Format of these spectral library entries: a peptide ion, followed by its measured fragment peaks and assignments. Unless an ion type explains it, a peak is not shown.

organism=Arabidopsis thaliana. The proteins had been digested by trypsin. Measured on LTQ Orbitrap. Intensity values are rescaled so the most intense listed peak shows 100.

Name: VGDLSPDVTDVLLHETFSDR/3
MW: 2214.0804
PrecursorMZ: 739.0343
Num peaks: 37
129.1017 2 a(2)
157.0968 3 b(2)
175.1184 7 y(1)
201.1229 8 LS internal
213.0869 6 PD internal
272.1233 38 b(3)
300.1197 4 SPD internal
312.1545 4 PDV internal
316.1479 4 DLS internal
357.2131 10 a(4)
373.1714 6 GDLS internal
385.2077 5 b(4)
444.2449 3 a(5)
446.2045 5 y(7)(2+)
454.2302 7 b(5)-H2O
472.2380 6 b(5)
528.2308 11 PDVTD internal
625.2946 8 y(5)
627.2929 6 PDVTDV internal
716.8569 11 y(12)(2+)
733.3602 6 prec-NH3(3+)
754.3360 11 y(6)
766.3899 14 y(13)(2+)
823.9021 9 y(14)(2+)
863.4234 5 y(15)-H2O(2+)
863.9261 7 y(15)-H2O(2+) 13C
872.4294 100 y(15)(2+)
891.3946 29 y(7)
915.9468 37 y(16)(2+)
916.4479 49 y(16)(2+) 13C
1004.4756 21 y(8)
1049.5145 5 y(19)-H2O(2+)
1058.5134 9 y(19)(2+)
1059.0126 16 y(19)(2+) 13C
1117.5614 17 y(9)
1216.6302 5 y(10)
1432.7085 5 y(12)
Confidence: 99%

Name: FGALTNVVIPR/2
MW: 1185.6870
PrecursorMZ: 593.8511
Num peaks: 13
120.0805 34 immonium F
175.1191 11 y(1)
205.0966 52 b(2)
255.1432 9 y(2)-NH3
272.1722 38 y(2)
276.1344 56 b(3)
385.2567 23 y(3)
484.3235 63 y(4)
583.3916 26 y(5)
697.4359 55 y(6)
798.4829 100 y(7)
911.5671 14 y(8)
1039.6254 14 y(10)
Confidence: 99%

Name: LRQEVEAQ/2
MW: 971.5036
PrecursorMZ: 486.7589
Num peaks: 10
130.0492 68 y(1)-NH3
147.0760 66 y(1)
218.1147 29 y(2)
477.7517 24 prec-H2O(2+)
478.2417 41 prec-NH3(2+)
527.2993 24 b(4)
626.3635 52 b(5)
727.4122 32 a(6)
755.4042 100 b(6)
826.4406 71 b(7)
Confidence: 98%